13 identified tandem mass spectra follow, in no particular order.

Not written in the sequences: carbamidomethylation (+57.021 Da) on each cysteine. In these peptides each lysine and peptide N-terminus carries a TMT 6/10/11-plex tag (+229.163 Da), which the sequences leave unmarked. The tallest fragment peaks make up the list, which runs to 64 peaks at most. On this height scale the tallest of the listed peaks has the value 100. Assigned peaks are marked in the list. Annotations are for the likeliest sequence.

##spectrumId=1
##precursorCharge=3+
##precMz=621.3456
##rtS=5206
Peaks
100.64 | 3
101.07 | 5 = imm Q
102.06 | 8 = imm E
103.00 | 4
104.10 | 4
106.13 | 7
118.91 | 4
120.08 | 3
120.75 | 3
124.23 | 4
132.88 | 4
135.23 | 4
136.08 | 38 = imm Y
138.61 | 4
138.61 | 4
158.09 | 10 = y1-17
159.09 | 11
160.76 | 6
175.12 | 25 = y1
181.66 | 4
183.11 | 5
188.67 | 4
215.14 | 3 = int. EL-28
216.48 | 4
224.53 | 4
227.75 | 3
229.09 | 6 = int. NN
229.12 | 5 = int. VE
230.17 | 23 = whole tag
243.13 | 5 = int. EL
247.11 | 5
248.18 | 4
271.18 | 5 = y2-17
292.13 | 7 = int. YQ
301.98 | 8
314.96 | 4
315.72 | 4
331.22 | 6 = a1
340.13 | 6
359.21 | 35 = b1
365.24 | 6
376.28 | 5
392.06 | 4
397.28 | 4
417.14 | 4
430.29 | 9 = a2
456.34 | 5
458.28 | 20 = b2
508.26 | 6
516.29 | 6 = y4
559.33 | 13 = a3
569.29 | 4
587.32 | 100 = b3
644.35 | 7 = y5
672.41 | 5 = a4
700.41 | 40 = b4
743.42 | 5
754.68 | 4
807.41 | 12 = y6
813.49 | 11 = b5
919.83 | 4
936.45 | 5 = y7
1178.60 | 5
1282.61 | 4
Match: EVELILEYQNNLR
Chance of being right: 99%

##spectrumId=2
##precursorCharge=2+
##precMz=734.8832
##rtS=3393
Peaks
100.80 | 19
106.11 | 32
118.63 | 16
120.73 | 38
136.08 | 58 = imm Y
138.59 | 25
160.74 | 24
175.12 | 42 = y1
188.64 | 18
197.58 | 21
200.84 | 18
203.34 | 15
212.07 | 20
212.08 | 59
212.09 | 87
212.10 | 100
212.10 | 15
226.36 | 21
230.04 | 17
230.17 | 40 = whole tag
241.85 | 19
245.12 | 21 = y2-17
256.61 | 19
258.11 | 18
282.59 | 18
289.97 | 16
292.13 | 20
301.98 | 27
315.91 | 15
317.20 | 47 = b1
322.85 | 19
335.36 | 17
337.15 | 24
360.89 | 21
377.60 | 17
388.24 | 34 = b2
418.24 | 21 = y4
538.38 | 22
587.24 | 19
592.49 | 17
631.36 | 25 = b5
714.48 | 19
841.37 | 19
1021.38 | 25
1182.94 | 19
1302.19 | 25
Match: SAVGSYQEGVSR
Chance of being right: 90%

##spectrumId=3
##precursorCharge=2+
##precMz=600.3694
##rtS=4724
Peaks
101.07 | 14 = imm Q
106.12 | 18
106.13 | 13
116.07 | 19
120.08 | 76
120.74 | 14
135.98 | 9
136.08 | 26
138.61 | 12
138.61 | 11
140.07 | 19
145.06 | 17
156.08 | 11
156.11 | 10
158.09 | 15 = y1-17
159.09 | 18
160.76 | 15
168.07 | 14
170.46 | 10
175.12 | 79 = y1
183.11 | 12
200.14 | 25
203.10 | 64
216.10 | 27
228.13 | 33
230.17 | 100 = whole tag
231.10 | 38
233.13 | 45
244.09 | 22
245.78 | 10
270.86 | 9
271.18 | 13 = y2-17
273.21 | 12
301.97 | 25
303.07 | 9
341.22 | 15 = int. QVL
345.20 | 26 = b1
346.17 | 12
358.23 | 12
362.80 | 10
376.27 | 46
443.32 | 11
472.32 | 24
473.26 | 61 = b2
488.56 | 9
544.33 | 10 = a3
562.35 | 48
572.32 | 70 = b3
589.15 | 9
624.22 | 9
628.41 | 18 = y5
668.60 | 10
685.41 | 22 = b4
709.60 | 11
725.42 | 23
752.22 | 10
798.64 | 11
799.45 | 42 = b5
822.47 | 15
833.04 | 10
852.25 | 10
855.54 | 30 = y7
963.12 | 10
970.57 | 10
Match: DQVLNLIR
Chance of being right: 98%

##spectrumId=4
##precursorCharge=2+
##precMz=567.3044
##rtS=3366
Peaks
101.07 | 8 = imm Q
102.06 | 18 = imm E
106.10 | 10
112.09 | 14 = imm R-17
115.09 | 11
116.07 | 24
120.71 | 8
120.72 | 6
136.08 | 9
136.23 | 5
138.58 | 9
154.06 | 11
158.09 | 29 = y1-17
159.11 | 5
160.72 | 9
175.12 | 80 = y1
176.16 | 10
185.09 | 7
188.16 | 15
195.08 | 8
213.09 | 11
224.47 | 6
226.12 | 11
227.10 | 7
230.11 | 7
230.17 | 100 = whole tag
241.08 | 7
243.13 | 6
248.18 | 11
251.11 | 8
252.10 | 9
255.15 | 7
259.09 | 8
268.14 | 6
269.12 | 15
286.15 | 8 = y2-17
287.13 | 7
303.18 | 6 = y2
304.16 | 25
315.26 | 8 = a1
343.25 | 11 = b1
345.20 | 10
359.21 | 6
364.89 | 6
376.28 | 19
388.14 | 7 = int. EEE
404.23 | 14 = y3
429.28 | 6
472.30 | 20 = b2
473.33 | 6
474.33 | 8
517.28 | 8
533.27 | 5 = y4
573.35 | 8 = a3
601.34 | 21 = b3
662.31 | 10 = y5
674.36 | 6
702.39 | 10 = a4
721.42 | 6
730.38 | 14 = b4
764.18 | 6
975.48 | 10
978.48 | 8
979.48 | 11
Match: LEEETQR
Chance of being right: 98%

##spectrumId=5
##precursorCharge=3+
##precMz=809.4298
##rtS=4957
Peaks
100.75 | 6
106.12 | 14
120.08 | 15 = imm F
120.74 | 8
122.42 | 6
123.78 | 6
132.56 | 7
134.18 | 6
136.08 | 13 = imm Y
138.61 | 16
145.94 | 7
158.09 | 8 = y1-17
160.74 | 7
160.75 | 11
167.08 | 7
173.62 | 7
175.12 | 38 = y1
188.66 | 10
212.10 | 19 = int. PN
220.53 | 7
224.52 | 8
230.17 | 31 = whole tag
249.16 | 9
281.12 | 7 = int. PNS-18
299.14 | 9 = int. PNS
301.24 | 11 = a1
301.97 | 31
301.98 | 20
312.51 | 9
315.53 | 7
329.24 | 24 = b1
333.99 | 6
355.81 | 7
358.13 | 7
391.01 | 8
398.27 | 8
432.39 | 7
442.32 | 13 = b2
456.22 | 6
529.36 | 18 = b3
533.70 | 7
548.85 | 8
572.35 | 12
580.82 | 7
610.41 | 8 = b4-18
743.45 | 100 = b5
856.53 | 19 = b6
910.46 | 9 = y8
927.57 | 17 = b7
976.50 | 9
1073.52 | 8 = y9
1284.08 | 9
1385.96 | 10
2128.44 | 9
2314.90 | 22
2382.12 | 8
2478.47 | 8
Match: VISVDIAPNSQYIATTSFDR
Chance of being right: 90%

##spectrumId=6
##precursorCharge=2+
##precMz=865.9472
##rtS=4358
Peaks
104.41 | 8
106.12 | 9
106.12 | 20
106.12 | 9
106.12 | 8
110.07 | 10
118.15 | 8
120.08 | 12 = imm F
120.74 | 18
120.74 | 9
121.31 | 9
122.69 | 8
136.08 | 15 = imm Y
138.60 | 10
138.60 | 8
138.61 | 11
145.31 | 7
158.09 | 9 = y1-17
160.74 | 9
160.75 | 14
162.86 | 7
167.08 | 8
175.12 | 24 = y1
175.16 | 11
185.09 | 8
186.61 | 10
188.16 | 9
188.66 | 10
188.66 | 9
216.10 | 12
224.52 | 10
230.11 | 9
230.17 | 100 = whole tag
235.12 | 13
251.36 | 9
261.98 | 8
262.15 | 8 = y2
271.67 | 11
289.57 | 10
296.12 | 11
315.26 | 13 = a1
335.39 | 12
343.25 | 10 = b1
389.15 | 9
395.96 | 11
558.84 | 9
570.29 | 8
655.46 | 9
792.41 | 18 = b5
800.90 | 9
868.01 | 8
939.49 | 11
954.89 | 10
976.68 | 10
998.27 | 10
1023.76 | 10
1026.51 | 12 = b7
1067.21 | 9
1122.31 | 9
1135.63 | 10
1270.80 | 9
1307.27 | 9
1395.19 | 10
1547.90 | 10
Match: LYGNDFSQTTISR
Chance of being right: 99%

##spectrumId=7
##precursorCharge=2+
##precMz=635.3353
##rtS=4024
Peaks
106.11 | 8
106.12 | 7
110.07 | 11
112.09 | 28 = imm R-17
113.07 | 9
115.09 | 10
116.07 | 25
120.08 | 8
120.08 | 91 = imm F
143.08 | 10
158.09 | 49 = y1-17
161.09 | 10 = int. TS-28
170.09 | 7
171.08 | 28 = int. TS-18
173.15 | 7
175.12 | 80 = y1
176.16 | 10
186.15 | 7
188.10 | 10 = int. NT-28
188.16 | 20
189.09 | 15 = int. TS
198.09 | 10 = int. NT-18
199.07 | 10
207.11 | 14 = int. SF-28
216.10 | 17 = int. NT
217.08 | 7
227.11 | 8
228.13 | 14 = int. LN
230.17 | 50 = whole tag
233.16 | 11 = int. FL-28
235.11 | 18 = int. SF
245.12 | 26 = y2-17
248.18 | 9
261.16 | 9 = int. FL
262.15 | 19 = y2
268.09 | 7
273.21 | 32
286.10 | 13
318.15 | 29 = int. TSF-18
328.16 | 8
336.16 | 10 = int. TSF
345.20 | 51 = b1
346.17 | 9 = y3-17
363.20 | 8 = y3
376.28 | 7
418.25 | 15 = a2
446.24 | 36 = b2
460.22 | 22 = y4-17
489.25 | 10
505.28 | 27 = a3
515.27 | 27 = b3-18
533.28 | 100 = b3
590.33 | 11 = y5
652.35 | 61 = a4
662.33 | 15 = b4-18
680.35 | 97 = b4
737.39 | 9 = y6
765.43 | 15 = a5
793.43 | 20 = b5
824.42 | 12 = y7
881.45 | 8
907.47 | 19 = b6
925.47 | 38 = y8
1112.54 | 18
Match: DTSFLNTSR
Chance of being right: 99%

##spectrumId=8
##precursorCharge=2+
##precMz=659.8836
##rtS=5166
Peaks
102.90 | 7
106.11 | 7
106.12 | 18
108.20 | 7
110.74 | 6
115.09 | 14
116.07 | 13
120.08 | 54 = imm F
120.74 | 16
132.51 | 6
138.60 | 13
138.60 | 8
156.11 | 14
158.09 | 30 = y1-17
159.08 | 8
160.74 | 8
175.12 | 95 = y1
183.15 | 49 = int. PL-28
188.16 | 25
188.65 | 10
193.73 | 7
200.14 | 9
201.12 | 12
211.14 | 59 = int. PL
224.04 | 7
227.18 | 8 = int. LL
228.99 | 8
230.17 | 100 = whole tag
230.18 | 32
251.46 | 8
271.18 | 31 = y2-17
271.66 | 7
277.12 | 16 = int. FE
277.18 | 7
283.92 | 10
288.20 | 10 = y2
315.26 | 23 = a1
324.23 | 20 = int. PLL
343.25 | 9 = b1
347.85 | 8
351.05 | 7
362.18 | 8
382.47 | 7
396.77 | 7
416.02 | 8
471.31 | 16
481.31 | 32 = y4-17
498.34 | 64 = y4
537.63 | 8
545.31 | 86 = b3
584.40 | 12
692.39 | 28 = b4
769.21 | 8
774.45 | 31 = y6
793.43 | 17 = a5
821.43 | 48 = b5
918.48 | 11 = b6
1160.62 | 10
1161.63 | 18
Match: LSDFEPLLR
Chance of being right: 99%

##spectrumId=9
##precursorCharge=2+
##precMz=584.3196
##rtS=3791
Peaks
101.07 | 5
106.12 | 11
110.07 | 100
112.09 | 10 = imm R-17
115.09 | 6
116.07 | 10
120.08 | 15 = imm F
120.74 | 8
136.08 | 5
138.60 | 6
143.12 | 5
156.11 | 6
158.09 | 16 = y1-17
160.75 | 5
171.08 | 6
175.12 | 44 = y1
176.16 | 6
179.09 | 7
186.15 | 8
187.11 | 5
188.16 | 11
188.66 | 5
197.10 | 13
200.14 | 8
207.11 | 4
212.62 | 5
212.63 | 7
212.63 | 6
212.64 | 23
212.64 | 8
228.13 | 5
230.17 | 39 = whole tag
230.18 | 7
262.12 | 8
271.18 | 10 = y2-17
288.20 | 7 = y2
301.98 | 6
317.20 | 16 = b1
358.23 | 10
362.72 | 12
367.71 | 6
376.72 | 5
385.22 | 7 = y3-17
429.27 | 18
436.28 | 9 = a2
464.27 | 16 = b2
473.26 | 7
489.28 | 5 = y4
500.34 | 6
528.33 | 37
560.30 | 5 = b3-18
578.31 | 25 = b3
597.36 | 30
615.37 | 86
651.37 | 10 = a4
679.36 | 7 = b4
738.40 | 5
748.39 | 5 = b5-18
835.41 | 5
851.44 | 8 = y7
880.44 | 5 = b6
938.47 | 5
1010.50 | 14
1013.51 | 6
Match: SFNTSNLR
Chance of being right: 99%

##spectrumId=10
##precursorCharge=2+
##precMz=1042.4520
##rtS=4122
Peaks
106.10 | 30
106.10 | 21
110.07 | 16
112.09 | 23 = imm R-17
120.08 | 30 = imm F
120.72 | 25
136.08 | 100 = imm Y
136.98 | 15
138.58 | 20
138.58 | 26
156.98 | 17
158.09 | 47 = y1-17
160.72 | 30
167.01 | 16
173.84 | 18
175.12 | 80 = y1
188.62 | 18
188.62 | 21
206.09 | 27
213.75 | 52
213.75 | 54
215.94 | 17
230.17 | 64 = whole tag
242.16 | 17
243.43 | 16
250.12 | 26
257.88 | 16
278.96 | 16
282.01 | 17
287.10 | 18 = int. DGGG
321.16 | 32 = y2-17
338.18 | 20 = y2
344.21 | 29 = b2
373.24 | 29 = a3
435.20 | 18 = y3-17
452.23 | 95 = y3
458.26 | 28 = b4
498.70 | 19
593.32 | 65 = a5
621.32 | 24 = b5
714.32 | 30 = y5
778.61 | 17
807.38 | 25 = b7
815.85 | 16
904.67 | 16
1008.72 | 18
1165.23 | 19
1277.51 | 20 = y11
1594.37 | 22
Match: GGGGYADGGGYNDFDNYR
Chance of being right: 90%

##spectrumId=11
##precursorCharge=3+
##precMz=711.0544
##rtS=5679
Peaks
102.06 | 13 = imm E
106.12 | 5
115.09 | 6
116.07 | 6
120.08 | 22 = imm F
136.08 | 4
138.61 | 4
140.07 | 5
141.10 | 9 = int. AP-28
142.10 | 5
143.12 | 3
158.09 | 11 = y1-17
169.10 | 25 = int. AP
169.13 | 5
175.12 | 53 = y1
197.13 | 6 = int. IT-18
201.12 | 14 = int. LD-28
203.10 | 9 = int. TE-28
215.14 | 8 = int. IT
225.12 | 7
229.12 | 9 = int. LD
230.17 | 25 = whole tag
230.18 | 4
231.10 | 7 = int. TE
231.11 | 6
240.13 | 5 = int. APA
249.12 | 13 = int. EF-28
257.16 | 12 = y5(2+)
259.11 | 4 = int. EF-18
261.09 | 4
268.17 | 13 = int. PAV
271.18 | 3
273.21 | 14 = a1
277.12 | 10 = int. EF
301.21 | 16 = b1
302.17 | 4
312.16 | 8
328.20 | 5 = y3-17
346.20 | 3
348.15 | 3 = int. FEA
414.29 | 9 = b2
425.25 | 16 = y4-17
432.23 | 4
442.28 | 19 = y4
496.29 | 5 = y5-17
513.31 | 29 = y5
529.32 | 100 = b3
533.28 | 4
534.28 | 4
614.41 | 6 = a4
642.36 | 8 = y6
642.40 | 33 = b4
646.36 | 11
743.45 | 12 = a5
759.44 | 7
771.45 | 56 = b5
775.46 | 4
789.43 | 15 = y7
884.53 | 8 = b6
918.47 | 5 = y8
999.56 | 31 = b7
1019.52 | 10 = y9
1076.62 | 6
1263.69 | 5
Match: ALDIELDITEFEAPAVR
Chance of being right: 99%

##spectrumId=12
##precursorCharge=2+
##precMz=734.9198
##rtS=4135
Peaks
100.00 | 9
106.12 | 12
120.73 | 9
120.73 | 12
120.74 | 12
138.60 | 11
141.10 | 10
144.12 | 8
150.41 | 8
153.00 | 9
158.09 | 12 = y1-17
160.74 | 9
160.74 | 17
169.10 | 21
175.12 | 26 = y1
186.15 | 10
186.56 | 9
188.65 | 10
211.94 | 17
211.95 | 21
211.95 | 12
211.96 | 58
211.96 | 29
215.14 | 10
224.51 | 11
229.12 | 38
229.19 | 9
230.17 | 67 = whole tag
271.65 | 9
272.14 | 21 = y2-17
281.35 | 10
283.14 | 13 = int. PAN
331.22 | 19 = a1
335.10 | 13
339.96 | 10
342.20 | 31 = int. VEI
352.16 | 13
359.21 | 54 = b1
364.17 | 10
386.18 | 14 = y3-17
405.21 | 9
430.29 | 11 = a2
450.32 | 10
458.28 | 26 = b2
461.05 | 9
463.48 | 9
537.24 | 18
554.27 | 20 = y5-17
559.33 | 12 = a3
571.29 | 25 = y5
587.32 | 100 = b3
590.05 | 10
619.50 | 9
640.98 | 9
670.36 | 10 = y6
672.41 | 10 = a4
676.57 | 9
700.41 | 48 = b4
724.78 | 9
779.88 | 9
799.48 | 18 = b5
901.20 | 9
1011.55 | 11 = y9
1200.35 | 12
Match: EVEIVVPANNR
Chance of being right: 99%

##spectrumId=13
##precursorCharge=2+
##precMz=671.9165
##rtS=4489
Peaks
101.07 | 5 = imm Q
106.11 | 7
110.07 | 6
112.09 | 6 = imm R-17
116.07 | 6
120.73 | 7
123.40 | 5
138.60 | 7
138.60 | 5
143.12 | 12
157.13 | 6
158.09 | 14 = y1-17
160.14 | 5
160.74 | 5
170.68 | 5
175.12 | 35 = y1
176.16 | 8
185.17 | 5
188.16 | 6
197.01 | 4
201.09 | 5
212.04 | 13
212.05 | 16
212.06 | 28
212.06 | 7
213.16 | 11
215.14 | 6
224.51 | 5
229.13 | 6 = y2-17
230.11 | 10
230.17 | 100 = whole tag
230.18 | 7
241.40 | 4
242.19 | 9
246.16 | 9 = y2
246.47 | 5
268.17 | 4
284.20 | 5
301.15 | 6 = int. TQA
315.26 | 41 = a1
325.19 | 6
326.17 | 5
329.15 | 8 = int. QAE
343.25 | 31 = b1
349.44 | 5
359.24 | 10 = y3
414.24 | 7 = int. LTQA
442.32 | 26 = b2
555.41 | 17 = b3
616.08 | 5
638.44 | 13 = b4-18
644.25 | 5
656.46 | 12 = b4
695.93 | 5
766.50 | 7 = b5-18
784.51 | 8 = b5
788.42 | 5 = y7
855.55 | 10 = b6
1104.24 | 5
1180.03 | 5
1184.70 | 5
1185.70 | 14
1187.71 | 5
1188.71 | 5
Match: IVLTQAELAR
Chance of being right: 99%

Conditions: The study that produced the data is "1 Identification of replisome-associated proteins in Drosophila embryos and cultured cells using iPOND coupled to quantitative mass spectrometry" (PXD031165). Organism(s): Drosophila melanogaster. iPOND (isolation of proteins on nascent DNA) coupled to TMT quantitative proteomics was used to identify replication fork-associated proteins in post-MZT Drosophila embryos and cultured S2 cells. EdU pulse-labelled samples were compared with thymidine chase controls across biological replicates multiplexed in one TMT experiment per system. Conditions of this sample: material: whole embryos; time: 3-5 h after egg laying (post-MZT); extract: iPOND streptavidin pull-down of EdU-labelled nascent chromatin; multiplexed conditions: EdU pulse and thymidine chase replicates. Digestion protease: trypsin. For these spectra the fragmentation method was HCD.